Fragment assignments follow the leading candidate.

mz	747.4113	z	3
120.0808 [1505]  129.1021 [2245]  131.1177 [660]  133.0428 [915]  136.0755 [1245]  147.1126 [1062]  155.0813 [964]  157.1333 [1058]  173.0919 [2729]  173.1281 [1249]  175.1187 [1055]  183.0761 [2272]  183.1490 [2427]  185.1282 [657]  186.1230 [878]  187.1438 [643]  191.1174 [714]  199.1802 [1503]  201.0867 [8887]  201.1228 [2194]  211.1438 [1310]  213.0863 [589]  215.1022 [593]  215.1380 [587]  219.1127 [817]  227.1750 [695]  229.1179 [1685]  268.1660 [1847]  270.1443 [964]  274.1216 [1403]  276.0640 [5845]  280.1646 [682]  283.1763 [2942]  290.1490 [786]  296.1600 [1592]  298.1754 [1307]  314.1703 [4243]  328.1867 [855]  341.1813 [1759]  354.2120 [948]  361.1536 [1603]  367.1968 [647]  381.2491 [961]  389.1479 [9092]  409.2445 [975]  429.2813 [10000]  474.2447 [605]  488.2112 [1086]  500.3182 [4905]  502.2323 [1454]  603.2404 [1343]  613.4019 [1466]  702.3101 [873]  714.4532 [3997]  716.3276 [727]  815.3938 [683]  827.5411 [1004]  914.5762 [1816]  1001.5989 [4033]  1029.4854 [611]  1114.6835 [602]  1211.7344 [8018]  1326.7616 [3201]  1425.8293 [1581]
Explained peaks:
129.10	y1-H2O
133.04	immonium C(cam)
147.11	y1
155.08	internal-PG
157.13	internal-AI-CO
173.09	a2
173.13	internal-LS-CO
183.08	b2-H2O
183.15	internal-PL-CO
185.13	internal-AI
186.12	internal-GK
187.14	internal-IT-CO
199.18	internal-II-CO
201.09	b2
201.12	internal-LS
211.14	internal-PL
213.09	internal-DP
215.10	internal-VD
215.14	internal-IT
227.18	internal-II
229.12	internal-DI
274.12	internal-IC(+57.02)
276.06	internal-C(+57.02)D
280.16	internal-PLS-H2O
283.18	internal-PGK
296.16	b3-H2O
298.18	internal-PLS
314.17	b3
328.19	internal-DIV
354.21	internal-APGK
389.15	internal-IC(+57.02)D
409.24	b4-H2O
429.28	y4
500.32	y5
502.23	internal-IIC(+57.02)D
613.40	y6
702.31	b6
714.45	y7
815.39	b7
827.54	y8
1001.60	y10
1029.49	b9
1114.68	y11
1211.73	y12
1326.76	y13
1425.83	y14
Top candidate: EAIIC(+57.02)DIVDPLSSITIAPGKK [0.99]
Chemical formula: C99H170N24O32S | Intensity explained: 84% | Bond coverage: 14 of 20 | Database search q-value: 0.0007 | Measured neutral mass: 2239.212 Da

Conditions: Species in the dataset: Spodoptera frugiperda and Trichoplusia ni. Experimental condition: strain: Sf21; material: cells; extract: tryptic peptides, high pH reversed-phase prefractionated; method: MaxQuant Andromeda peak list, HCD FTMS. The proteins were cleaved with trypsin. The software merged each recognised isotope cluster into one peak at charge 1.